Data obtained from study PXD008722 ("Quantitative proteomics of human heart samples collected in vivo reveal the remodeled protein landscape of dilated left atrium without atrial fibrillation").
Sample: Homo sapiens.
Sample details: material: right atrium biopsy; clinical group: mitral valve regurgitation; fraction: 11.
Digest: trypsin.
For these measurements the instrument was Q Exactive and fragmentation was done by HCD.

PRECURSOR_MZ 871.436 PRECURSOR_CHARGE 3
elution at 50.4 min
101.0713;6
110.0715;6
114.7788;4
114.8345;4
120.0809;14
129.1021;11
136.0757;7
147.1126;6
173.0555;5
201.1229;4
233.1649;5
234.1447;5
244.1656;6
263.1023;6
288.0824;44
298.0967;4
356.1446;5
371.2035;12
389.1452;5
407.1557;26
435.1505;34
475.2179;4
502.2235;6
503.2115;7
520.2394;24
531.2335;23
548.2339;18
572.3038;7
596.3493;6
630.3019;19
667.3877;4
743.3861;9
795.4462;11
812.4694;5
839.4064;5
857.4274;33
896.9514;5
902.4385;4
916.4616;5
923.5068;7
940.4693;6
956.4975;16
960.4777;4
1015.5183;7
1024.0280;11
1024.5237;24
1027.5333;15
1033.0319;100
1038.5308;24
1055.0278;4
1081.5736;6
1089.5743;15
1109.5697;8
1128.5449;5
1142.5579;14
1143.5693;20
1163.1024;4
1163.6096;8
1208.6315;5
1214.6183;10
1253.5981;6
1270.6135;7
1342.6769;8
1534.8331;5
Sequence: N[Deamidated]GDFLPTRLQAQQDAVNIVC[Carbamidomethyl]HSK (very strong)
Modifications: deamidation on N1 and carbamidomethylation on C20
Molecular formula: C111H178N34O37S
Calculated mass: 2611.2813 Da
Bond coverage: 19 of 22
Observed mass: 2611.286 Da
Annotation: imm(Q) (101.0713), imm(H) (110.0715), imm(F) (120.0809), y1-H2O (129.1021), y1 (147.1126), b2 (173.0555), y2 (234.1447), internal DF (263.1023), b3 (288.0824), internal C[Carbamidomethyl]H (298.0967), y3 (371.2035), a4 (407.1557), b4 (435.1505), a5 (520.2394), y4 (531.2335), b5 (548.2339), internal PTRLQ (596.3493), y5 (630.3019), internal PTRLQA (667.3877), y6 (743.3861), y7 (857.4274), b8 (902.4385), y8 (956.4975), b9 (1015.5183), y18-H2O^2+ (1024.0280), y18-NH3^2+ (1024.5237), y9 (1027.5333), y18^2+ (1033.0319), y19^2+ (1089.5743), y10 (1142.5579), b10 (1143.5693), y20^2+ (1163.1024), y20^2+ iso1 (1163.6096), b11 (1214.6183), y11-NH3 (1253.5981), y11 (1270.6135), b12 (1342.6769)